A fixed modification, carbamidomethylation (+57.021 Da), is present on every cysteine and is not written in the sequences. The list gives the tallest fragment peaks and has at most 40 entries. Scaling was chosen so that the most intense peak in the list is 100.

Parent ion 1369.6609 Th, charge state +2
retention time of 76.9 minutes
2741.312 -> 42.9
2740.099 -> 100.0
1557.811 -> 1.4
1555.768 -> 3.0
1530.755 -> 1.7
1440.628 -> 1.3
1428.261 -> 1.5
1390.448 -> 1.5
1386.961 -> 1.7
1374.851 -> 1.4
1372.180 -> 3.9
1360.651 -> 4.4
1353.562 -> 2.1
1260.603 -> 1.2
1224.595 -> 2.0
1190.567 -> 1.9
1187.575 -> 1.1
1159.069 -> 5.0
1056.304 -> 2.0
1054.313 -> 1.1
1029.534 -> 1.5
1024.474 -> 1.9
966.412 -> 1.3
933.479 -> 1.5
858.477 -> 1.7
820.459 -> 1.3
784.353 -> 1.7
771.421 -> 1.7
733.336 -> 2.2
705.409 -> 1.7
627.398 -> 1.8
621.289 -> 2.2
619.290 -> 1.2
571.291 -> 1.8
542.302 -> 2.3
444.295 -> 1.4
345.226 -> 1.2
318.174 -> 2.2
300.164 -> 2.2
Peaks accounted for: {"300.164": "y3-H2O", "318.174": "y3", "619.290": "b6", "733.336": "b7", "771.421": "y8", "858.477": "y9", "1029.534": "y11", "1360.651": "precursor-H2O²⁺"}
Proposed sequence: AGYMPVNFLTDNDITGGNSGSPVLNGK
Confidence: 0.60
Observed mass: 2737.307 Da

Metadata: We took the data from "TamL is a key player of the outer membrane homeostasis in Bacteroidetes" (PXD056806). Biological source: Flavobacterium johnsoniae. Sample details: medium: CYE medium. Proteins were subjected to digestion with trypsin. MS used: timsTOF Pro.